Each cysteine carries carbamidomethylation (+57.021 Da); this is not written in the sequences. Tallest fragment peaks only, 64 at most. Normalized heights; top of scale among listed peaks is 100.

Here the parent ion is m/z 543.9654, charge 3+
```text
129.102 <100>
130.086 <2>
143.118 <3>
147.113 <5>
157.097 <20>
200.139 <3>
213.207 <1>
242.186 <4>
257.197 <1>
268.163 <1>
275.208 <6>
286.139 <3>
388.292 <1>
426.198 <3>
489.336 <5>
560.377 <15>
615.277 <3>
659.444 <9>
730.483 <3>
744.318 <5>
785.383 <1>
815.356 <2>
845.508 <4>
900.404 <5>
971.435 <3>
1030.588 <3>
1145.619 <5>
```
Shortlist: {"GVEAKN[+0.9840]GQDAVATLKK": "98%"}
Modified residues: deamidation on N6; Calculated mass: 1628.8733 Da; Share of listed intensity explained: 92%; Backbone bonds with an ion: 12 of 15; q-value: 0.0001; Order taken from the database: G1-V2, A4-K5, G7-Q8
Assignments:
y1: 147.11
y2: 275.21
y3: 388.29
y4: 489.34
y5: 560.38
y6: 659.44
y7: 730.48
y8: 845.51
y10: 1030.59
y11: 1145.62
b2: 157.10
b3: 286.14
b8: 785.38
b9: 900.40
b10: 971.44
y1-NH3: 130.09
y2-H2O: 257.20
a2: 129.10
internal-AK: 200.14
internal-LK: 242.19

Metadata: The analysed material came from Microbacterium sp. Conditions of this sample: strain: HG3. Enzyme: trypsin. The experiment used Q Exactive HF as its mass spectrometer.